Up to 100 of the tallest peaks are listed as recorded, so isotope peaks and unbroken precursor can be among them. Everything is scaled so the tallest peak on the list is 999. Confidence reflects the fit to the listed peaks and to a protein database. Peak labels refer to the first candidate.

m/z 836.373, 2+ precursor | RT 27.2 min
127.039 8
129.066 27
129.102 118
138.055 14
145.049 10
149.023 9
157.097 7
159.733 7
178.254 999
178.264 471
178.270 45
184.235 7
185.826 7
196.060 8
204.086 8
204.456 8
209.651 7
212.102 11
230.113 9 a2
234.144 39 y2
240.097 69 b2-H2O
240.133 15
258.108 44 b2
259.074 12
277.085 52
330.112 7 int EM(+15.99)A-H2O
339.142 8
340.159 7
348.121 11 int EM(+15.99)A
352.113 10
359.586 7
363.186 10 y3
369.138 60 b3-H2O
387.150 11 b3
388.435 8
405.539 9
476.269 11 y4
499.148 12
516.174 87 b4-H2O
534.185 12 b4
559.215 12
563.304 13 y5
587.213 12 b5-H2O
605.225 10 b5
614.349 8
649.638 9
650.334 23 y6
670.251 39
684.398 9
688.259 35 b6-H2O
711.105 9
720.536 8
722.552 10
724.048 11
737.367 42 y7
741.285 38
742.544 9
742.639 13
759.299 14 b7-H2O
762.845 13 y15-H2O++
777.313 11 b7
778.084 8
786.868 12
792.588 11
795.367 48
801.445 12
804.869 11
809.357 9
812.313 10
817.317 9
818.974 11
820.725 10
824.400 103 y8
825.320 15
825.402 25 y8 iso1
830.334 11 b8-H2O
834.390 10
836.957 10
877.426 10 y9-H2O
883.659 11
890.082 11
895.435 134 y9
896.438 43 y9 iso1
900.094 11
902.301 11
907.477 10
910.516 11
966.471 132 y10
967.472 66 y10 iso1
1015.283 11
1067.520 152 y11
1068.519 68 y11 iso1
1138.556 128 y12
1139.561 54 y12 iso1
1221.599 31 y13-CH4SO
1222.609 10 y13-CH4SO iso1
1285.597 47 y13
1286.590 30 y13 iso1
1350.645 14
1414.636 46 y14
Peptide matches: {"EQEM(+15.99)ATAASSSSLEKS": "high"}
Modified residues: oxidation on M4; Chemical formula: C65H110N18O31S; Monoisotopic mass: 1670.7305 Da; Explained intensity: 41%; Backbone bonds with an ion: 13 of 15; Measured neutral mass: 1670.731 Da; Stretches of unproven order: E1-Q2, K15-S16

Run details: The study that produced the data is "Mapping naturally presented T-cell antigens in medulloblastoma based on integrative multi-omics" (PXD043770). The sample was sourced from Homo sapiens. Recorded for this sample: material: brain tumor tissue; clinical group: medulloblastoma; extract: HLA class II immunoprecipitation (Tü39 and L243). The samples were not digested with a protease. Mass spectrometer: Orbitrap Fusion Lumos. Fragmentation method: HCD.